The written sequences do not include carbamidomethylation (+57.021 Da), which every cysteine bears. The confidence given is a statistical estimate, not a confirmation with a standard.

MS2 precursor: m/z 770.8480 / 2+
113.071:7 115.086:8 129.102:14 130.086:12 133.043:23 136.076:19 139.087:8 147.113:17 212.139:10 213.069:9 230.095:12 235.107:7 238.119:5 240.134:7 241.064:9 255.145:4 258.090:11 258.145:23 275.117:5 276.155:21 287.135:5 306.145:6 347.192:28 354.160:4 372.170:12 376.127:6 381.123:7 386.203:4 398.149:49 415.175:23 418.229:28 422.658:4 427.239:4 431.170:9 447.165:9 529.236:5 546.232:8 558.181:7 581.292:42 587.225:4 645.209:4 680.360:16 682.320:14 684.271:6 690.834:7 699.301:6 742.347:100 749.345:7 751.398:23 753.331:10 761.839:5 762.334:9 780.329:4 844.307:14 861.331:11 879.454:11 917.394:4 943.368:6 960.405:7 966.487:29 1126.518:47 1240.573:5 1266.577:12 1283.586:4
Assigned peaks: b3-NH3 at 398.149; y10 at 1126.518; y5 at 581.292; y9 at 966.487; y4 at 418.229; y3 at 347.192; y2-H2O at 258.145; a1 at 133.043; b3 at 415.175; y7 at 751.398; y2 at 276.155; immonium Y at 136.076; y1 at 147.113; y6 at 680.360; b7-NH3 at 844.307; y1-H2O at 129.102; y12-NH3 2+ at 682.320; y1-NH3 at 130.086; a2 at 230.095; y11-NH3 at 1266.577; b2 at 258.090; b7 at 861.331; y8 at 879.454; b7 2+ at 431.170; parent-NH3 2+ at 762.334; int CSQA at 447.165; b8 at 960.405; y12 2+ at 690.834; int YA at 235.107; b4-NH3 at 558.181; int CSQ at 376.127; int YAA at 306.145; b8-NH3 at 943.368; parent-H2O 2+ at 761.839; int SQA at 287.135; b7-NH3 2+ at 422.658; b5-NH3 at 645.209; int SQAV at 386.203; int PR(cit) at 255.145
Best hit: CPR(cit)CSQAVYAAEK
Conf.: very strong
Formula: C63H101N19O22S2
Theoretical neutral mass: 1539.6810 Da
Precursor error: +0.3 ppm
Bonds covered: 12 of 12
Protein: Cysteine and glycine-rich protein 1 (CSRP1, P21291)
Residues: 119-131
Order not fixed by the main ion series: none

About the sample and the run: The sample derives from Homo sapiens. Conditions of this sample: clinical group: histologically normal; time: adult; material: spinal cord; extract: basic reversed-phase peptide fractionation; method: basic reversed-phase fractionation, LTQ Orbitrap Elite; fraction: 16. Protease used: trypsin. Fragmented by HCD.